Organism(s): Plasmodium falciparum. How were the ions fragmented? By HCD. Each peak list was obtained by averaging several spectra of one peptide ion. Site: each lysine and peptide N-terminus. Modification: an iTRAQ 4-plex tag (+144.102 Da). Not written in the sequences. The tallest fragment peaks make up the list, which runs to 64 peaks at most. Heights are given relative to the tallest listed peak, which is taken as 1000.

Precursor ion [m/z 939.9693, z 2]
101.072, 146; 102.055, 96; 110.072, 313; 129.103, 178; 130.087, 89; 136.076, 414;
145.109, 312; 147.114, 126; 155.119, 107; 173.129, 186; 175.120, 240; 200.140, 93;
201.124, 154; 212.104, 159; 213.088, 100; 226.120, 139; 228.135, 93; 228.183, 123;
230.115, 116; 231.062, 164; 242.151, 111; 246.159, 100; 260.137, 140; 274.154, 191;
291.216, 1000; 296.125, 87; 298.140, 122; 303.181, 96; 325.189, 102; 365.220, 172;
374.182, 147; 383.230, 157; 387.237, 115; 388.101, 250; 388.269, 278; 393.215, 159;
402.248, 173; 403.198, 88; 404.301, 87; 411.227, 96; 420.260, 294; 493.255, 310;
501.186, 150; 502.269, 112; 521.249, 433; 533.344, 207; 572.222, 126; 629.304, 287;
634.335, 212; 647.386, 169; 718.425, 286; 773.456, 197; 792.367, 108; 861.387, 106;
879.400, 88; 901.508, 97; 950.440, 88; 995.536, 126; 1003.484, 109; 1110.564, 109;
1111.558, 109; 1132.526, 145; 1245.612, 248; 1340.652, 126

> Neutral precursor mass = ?
That works out to 1877.924 Da: (m/z − 1.00728) × 2.

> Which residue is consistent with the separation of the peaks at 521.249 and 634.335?
A gap of 113.086 fits leucine or isoleucine (L/I), residue mass 113.084.

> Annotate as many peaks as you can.
521.249: b3, 145.109: tag ion, 493.255: a3, 1245.612: y10, 175.120: y1, 634.335: b4, 374.182: b2, 101.072: immonium Q, 1132.526: y9, 260.137: b1, 1003.484: y8, 102.055: immonium E, 303.181: y2

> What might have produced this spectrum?
DNFILEEQNLESQR, 99%

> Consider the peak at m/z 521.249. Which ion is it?
The ion at m/z 521.249 is b3, corresponding to the first 3 residues (DNF), charge 1+.

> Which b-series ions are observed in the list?
b1, b2, b3 and b4.

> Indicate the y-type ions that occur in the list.
y1, y2, y8, y9 and y10.